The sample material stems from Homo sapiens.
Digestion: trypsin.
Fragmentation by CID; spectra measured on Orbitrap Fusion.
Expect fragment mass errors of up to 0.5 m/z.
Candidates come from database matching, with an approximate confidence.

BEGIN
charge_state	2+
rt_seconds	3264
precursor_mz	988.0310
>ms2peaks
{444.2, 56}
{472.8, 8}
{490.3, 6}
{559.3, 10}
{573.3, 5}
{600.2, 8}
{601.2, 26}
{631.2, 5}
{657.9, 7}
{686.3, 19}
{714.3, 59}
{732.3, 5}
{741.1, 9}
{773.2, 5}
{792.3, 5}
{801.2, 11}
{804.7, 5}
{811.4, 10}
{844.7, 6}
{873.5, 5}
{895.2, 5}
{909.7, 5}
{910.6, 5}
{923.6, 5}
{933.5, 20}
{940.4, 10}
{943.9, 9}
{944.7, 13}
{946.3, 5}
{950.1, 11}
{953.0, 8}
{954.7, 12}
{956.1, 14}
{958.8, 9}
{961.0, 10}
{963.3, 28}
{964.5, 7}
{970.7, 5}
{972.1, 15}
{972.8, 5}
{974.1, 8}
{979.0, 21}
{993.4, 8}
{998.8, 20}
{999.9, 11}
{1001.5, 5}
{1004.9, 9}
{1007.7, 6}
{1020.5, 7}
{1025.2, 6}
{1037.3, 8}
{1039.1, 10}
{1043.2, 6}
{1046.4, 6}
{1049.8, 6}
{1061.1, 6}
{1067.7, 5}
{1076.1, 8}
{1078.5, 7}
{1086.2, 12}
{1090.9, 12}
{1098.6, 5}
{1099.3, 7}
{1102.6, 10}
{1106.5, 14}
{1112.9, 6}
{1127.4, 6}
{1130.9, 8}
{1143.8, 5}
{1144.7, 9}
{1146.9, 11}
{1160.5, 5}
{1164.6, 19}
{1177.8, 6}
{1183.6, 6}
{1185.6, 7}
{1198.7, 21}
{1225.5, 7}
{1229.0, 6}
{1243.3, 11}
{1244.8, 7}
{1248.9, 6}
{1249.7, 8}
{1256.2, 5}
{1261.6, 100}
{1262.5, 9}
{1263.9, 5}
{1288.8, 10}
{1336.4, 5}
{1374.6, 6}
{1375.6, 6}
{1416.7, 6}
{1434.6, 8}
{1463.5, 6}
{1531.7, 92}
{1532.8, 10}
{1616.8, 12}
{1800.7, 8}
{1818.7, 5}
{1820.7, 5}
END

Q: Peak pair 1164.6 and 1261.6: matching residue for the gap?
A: Delta = 97.0; match: proline (P) (residue mass 97.1).

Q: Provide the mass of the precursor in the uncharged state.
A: Take the m/z, subtract 1.00728, multiply what remains by 2, and you get 1974.047 Da.

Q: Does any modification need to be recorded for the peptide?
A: Yes. To report: a TMT 6/10/11-plex tag on the N-terminus.

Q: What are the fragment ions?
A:
ion	m/z
y(4)+	444.2
y(5)+ +D	559.3
y(8)+ +SVQ	873.5
y(11)+ +PGH	1164.6
y(12)+ +P	1261.6
y(16)+	1616.8
b(4)+	601.2
b(5)+ +L	714.3
b(6)+ +P	811.4
b(9)+ +PGH	1102.6
b(11)+ +SV	1288.8
b(12)+ +Q	1416.7
b(13)+ +D	1531.7
b(16)+ +GVL	1800.7
y(9)-NH3+	993.4
a(4)+	573.3
a(5)+	686.3
p-H2O++	979.0
y(12)+ M+1	1262.5
b(13)+ M+1	1532.8

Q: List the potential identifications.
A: [+229.1629]-EGGQLPPGHSVQDGVLR 99%

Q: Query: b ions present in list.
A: b4, b5, b6, b9, b11, b12, b13 and b16.

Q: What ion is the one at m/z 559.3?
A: At m/z 559.3: y(5)+, corresponding to the last 5 residues (DGVLR), charge 1+.